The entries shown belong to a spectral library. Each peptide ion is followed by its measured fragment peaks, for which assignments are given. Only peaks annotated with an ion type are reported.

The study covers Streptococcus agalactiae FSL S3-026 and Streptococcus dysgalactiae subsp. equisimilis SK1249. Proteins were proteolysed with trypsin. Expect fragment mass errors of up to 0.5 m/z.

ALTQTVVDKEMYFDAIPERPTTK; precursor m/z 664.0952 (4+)
824.09 100 <y21+++>
719.61 49 <y12++>
637.85 25 <y11++>
785.10 24 <y13++>
543.43 18 <b10++>
507.00 16 <y9++>
690.50 13 <b12++>
764.14 11 <b13++>
Estimated confidence: 0.99

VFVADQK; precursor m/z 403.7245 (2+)
560.34 100 <y5>
247.13 53 <b2>
395.01 51 <parent-H2O++>
561.33 34 <y5 iso1>
219.13 28 <a2>
461.24 25 <y4>
532.29 20 <b5>
275.16 17 <y2>
346.12 13 <b3>
390.22 6 <y3>
533.32 6 <b5 iso1>
462.26 5 <y4 iso1>
707.44 4 <y6>
504.31 3 <a5>
258.12 3 <y2-NH3>
708.42 2 <y6 iso1>
417.28 2 <b4>
Estimated confidence: 0.98